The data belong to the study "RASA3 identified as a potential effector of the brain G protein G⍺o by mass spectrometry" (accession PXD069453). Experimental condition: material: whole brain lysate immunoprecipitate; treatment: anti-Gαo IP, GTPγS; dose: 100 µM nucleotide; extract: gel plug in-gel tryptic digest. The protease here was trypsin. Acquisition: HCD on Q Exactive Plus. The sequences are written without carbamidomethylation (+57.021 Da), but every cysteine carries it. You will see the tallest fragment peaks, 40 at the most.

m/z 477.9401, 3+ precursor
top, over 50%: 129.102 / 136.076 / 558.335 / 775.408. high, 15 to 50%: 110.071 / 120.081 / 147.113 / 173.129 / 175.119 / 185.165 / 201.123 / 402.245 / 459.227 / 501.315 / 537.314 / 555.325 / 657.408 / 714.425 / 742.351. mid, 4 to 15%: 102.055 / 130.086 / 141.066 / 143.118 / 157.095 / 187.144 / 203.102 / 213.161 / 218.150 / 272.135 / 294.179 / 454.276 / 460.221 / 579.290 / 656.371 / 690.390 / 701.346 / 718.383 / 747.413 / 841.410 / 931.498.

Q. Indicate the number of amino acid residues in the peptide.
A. 13 amino acid residues.

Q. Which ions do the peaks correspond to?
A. 175.119 y1 +R | 402.245 y3 +LN | 501.315 y4 +V | 558.335 y5 +G | 657.408 y6 +V | 714.425 y7 +G | 454.276 b4 | 555.325 b5 +T | 718.383 b6 +Y | 775.408 b7 +G | 931.498 b9 +VG | 272.135 y2-NH3 | 537.314 b5-H2O | 690.390 a6 | 747.413 a7 | 129.102 internal GV-CO | 157.095 internal GV | 185.165 internal VL-CO | 213.161 internal VL | 136.076 imm(Y)

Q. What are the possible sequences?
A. RSPLTYGVGVLNR (secure, 99%)

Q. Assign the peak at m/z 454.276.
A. The signal at m/z 454.276 is annotated b4: the first 4 residues (RSPL), charge 1+.